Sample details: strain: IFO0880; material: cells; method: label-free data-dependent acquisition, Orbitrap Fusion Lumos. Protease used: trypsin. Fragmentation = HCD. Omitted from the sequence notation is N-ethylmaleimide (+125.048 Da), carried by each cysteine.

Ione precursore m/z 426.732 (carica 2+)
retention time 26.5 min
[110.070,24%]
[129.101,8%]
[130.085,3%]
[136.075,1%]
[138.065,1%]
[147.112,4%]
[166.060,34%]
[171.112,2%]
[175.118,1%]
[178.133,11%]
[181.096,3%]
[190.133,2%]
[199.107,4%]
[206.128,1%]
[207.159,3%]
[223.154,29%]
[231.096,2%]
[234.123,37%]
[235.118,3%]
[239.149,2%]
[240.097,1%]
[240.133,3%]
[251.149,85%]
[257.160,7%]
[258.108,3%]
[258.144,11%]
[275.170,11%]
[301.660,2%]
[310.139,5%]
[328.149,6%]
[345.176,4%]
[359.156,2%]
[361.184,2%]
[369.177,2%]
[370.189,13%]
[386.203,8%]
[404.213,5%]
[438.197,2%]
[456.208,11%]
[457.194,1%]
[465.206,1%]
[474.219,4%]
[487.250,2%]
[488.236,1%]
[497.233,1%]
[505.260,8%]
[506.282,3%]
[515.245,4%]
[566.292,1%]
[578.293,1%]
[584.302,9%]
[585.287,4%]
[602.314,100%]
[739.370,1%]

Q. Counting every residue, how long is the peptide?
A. Length: 7 residues.

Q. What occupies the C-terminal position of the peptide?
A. K, that is, lysine.

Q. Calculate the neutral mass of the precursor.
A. The m/z less the proton mass (1.00728), all multiplied by 2, is 851.449 Da.

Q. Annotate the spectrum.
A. immonium H (110.070), y1-H2O (129.101), y1-NH3 (130.085), y1 (147.112), internal PT-CO (171.112), internal PT-H2O (181.096), internal PT (199.107), a2 (223.154), internal TE (231.096), internal HP (235.118), internal EQ-H2O (240.097), b2 (251.149), y2-H2O (257.160), internal EQ (258.108), y2-NH3 (258.144), y2 (275.170), y5++ (301.660), internal PTE-H2O (310.139), internal PTE (328.149), internal TEQ (359.156), y6-H2O++ (361.184), y6++ (370.189), y3-H2O (386.203), y3 (404.213), internal PTEQ (456.208), internal HPTE (465.206), y4-H2O (487.250), y4-NH3 (488.236), y4 (505.260), b5 (578.293), y5-H2O (584.302), y5-NH3 (585.287), y5 (602.314), y6 (739.370)

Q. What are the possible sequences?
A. LHPTEQK, probability 99%

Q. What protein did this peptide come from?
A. malate dehydrogenase (FGENESH: predicted gene_15.109, A0A0K3CQJ5, Rhodotorula toruloides), residues 2400 to 2406 (other genes whose proteins hold it: 3).

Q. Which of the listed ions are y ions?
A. y1, y2, y3, y4, y5 and y6.

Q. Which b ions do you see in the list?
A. b2 and b5.